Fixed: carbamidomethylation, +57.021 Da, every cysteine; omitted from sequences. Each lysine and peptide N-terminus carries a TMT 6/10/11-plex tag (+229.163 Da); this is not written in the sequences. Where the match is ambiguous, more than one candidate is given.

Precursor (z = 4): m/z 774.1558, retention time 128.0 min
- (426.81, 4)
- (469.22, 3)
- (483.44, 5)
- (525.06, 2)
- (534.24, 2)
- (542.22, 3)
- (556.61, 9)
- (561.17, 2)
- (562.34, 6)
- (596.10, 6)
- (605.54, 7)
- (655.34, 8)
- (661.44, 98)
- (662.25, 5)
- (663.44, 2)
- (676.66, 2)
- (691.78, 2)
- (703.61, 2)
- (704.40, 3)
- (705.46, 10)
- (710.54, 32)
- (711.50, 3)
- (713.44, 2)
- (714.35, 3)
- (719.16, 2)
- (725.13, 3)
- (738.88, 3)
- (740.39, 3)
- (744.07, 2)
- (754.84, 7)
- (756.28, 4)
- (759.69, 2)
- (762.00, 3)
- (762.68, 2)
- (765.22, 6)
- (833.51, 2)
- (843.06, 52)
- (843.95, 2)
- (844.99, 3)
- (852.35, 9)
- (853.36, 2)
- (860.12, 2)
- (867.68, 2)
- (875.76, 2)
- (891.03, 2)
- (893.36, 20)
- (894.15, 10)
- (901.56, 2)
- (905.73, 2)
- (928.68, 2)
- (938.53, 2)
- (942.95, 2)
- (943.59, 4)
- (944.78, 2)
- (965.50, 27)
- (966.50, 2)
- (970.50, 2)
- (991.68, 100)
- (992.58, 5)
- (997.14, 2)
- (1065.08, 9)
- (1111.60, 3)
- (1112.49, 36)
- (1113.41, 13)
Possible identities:
#1 NYTEDIFPVTPPELEETIRDEK, 90%
PTMs: only the fixed ones; Precursor mass error: -0.6 ppm; Share of listed intensity explained: 71%; Bond coverage: 6 of 21; Protein's organism: Homo sapiens
Annotated peaks: 991.68: y15++, 661.44: y15+++, 843.06: y12++, 1112.49: b7+, 710.54: y16+++, 965.50: b6+, 893.36: y13++, 1113.41: b7+ iso1, 705.46: b10++, 1065.08: y16++, 852.35: b5+, 853.36: b5+ iso1, 942.95: y14++, 966.50: b6+ iso1

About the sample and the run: Organism: Homo sapiens. The sample was digested using trypsin. Mass spectrometer Orbitrap Fusion Lumos, fragmentation CID. The fragment scans are low resolution (about ±0.5 m/z).